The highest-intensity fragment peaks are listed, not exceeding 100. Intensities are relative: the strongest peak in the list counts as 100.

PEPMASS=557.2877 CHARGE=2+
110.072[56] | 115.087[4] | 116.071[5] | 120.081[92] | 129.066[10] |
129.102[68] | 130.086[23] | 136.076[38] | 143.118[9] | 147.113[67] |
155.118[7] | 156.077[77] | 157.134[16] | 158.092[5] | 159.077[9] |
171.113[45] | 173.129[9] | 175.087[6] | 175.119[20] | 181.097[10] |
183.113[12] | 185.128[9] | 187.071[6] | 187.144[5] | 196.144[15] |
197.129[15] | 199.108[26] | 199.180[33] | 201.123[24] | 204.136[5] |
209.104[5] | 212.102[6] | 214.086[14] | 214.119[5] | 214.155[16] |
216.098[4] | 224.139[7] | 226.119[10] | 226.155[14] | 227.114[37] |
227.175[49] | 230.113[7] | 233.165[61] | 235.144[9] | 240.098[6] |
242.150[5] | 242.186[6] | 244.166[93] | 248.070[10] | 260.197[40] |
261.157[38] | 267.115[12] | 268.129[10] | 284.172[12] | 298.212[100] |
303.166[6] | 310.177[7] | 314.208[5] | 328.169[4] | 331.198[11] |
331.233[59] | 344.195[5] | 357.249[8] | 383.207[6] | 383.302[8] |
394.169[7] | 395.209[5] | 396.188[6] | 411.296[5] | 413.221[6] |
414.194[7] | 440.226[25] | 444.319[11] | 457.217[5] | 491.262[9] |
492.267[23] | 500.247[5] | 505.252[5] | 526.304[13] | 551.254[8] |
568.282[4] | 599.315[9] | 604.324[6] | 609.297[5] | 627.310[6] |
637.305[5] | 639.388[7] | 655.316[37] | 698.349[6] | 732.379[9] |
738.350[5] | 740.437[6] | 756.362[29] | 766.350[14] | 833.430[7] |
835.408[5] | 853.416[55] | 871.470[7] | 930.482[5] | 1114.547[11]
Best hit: LFPTSQGGVAH (confidence 99%)
Mods: none
Molecular formula: C50H76N14O15
Precursor error: -0.5 ppm
Backbone bonds with an ion: 8 of 10
From protein: NADH dehydrogenase [ubiquinone] 1 beta subcomplex subunit 9 (LOC118277210, A0A2H1WY34)
Residues: 81-91
Neutral mass: 1112.561 Da
Termini: one end was not made by the enzyme
Residues the ladder does not order: L1-F2, G8-V9
What each peak is: {"110.07": "imm. H", "120.08": "imm. F", "156.08": "y1", "209.10": "y2-H2O", "214.12": "int. GGV", "227.11": "y2", "233.17": "a2", "261.16": "b2", "383.21": "y4", "440.23": "y5", "551.25": "y6-NH3", "568.28": "y6", "637.31": "y7-H2O", "655.32": "y7", "738.35": "y8-H2O", "756.36": "y8", "835.41": "y9-H2O", "853.42": "y9"}

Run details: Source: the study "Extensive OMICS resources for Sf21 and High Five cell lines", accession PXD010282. Organisms in this study: Spodoptera frugiperda and Trichoplusia ni. The sample: strain: Sf21; material: cells; extract: tryptic peptides, high pH reversed-phase prefractionated; method: MaxQuant Andromeda peak list, HCD FTMS. Digestion of the proteins employed trypsin. Note that fragments of known charge are reported as if singly charged.